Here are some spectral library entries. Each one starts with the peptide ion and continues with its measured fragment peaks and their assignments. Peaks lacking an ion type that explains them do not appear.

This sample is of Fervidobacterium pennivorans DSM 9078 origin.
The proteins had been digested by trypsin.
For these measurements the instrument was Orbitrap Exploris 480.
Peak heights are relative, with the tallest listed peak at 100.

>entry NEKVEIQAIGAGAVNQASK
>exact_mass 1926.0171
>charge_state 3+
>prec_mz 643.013
m/z        rel. int.  label
129.066    15         internal GA
129.102    13         y1-H2O
147.113    7          y1
157.133    10         internal AI-CO
171.113    8          internal IG
185.128    5          internal AI
186.087    6          internal GAG
200.103    11         internal QA
216.098    6          a2
234.145    12         y2
242.149    10         internal IQ
243.109    9          internal NQ
244.092    10         b2
257.124    7          internal GAGA
305.183    8          y3
314.145    4          internal NQA
342.176    4          internal VNQ
357.191    7          b6^2
412.712    5          b7-NH3^2
421.224    41         b7^2
433.242    5          y4
448.231    7          b8-NH3^2
456.742    26         b8^2
471.255    4          b4
530.253    5          y5-NH3
541.795    7          b10^2
547.283    31         y5
600.301    16         b5
646.351    23         y6
713.385    22         b6
717.388    17         y7
757.391    5          y8-NH3
774.409    62         y8
824.422    6          b7-NH3
841.439    15         b7
845.447    23         y9
894.466    6          b8-H2O
895.454    10         b8-NH3
902.468    100        y10
912.476    54         b8
1015.546   11         y11
1025.567   6          b9
1086.583   7          y12
Conf.: 0.99

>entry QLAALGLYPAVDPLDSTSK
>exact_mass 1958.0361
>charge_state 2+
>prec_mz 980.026
m/z        rel. int.  label
129.102    12         y1-H2O
130.086    3          y1-NH3
136.076    11         imm(Y)
147.113    7          y1
157.133    4          internal LA-CO
169.096    5          internal PA
183.149    3          internal PL-CO
185.129    8          internal LA
211.144    3          internal PL
214.155    16         a2
224.139    5          b2-H2O
225.121    3          b2-NH3
234.143    3          y2
242.150    28         b2
256.164    9          internal LAA
268.165    7          internal PAV
295.175    7          b3-H2O
296.160    18         b3-NH3
313.187    36         b3
326.170    4          internal DPL
355.232    5          internal ALGL
366.214    14         b4-H2O
367.196    19         b4-NH3
383.191    10         internal PAVD
384.224    23         b4
422.224    10         y4
469.309    4          a5
479.295    4          b5-H2O
480.281    7          b5-NH3
497.305    5          b5
536.314    5          b6-H2O
554.330    15         b6
649.397    5          b7-H2O
667.414    7          b7
729.381    8          y7-H2O
747.386    96         y7
812.457    5          b8-H2O
830.467    6          b8
862.413    19         y8
961.480    9          y9
971.011    5          precursor-H2O^2
1032.512   6          y10
1111.560   7          y11-H2O
1129.571   100        y11
1274.611   5          y12-H2O
1292.637   39         y12
1405.716   10         y13
1462.738   32         y14
1575.814   11         y15
1646.853   6          y16
1717.899   4          y17
Conf.: 0.99

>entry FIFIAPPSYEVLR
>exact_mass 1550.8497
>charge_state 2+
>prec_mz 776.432
m/z        rel. int.  label
120.081    91         imm(F)
136.076    11         imm(Y)
141.103    3          internal AP-CO
169.097    4          internal AP
175.118    6          y1
185.128    1          internal IA
233.165    46         a2
261.160    57         b2
332.197    15         internal FIA
374.244    3          internal IFI
387.271    3          y3
408.228    27         b3
432.231    4          y7^2
445.278    2          internal IFIA
480.761    20         y8^2
493.316    3          a4
521.312    3          b4
574.249    1          internal PPSYE
673.319    2          internal PPSYEV
766.397    4          y6
863.462    13         y7
942.502    2          y8-H2O
943.491    8          y8-NH3
960.513    100        y8
1014.537   2          y9-NH3
1031.547   38         y9
1144.628   15         y10
1291.700   15         y11
Conf.: 0.99